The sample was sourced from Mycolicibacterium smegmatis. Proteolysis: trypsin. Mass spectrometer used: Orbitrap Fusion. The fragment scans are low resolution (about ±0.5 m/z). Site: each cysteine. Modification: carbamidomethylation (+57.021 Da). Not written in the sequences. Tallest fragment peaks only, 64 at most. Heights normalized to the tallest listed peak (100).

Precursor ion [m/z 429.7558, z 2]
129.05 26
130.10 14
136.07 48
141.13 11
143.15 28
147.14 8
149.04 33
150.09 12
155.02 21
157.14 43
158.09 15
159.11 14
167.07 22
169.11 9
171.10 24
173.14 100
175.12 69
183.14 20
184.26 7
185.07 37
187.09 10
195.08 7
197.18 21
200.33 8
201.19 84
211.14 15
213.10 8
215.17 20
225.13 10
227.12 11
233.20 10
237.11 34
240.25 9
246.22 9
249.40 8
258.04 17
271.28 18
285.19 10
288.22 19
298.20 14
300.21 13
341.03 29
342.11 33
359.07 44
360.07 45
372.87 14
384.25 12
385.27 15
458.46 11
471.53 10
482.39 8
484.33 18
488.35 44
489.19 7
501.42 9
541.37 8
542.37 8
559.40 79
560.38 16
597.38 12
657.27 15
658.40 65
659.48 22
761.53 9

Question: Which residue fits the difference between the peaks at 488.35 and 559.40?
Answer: The spacing comes out at 71.05. That corresponds to alanine (A), residue mass 71.04.

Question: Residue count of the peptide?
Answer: 8 residues in total.

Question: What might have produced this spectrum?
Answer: AEVASLLR (high, 99%)

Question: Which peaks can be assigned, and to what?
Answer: 175.12 y1+ | 288.22 y2+ | 488.35 y4+ | 559.40 y5+ | 658.40 y6+ | 201.19 b2+ | 300.21 b3+ | 157.14 y1-H2O+ | 384.25 y3-NH3+ | 541.37 y5-H2O+ | 542.37 y5-NH3+ | 183.14 b2-H2O+ | 173.14 a2+ | 489.19 y4+ isotope | 560.38 y5+ isotope | 659.48 y6+ isotope

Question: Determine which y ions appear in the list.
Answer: y1, y2, y4, y5 and y6.

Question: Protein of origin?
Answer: Probable cell division protein WhiA (whiA, A0QWV9), residues 24 to 31.

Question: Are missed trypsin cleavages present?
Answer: Count: 0.

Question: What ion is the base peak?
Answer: m/z 173.14 is a2+: the first 2 residues (AE), charge 1+, minus CO.